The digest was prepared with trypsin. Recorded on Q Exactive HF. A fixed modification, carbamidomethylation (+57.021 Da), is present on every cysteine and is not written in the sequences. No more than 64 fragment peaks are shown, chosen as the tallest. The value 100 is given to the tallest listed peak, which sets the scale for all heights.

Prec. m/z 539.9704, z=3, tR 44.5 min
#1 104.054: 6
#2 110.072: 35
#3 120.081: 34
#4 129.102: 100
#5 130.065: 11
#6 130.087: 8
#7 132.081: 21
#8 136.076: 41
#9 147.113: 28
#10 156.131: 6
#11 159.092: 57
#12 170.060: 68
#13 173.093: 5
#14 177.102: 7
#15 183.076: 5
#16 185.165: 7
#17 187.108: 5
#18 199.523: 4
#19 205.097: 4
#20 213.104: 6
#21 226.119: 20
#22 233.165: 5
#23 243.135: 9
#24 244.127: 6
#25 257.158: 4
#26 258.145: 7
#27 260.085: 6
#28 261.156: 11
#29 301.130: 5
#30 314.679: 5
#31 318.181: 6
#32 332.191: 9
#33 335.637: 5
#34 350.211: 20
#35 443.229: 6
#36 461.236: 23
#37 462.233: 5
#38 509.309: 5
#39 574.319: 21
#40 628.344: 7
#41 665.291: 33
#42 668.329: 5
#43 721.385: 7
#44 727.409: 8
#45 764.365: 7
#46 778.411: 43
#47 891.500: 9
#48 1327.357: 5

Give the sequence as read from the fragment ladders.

Precursor m/z 539.9704 at 3+ works out to 1616.889 Da neutral mass.

Series: y; read from: C-terminus; start: water plus a proton (19.018):
y1 147.113: +128.095 = K
y2 261.156: +114.043 = N
y3 332.191: +71.035 = A
y4 461.236: +129.045 = E
y5 574.319: +113.083 = L/I
y6 721.385: +147.066 = F
y7 778.411: +57.026 = G
y8 891.500: +113.089 = L/I
Subtract the last y ion from the whole peptide (MH+): 726.40 = an unresolved gap

Stepping through the b ions from the N-terminus, beginning from a proton (1.007):
b(n) 628.344: +627.337 = an unresolved gap
b(n) 727.409: +99.065 = V

From these steps alone: <gap 627.337>VLGFLEANK. Leu and Ile weigh the same, so both are written L.

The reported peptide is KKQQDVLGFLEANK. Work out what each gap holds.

KKQQD accounts for the 627.337 gap (calc. 627.334).
Total: 1616.889 Da calculated, 1616.889 Da from the precursor.

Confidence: 99%
Fragment matches: 120.081 (immonium F), 129.102 (b2++), 130.087 (y1-NH3), 147.113 (y1), 177.102 (internal-GF-CO), 205.097 (internal-GF), 243.135 (internal-LE), 244.127 (y2-NH3), 257.158 (b4++), 261.156 (y2), 314.679 (b5++), 318.181 (internal-LGF), 332.191 (y3), 443.229 (y4-H2O), 461.236 (y4), 574.319 (y5), 628.344 (b5), 721.385 (y6), 727.409 (b6), 778.411 (y7), 891.500 (y8)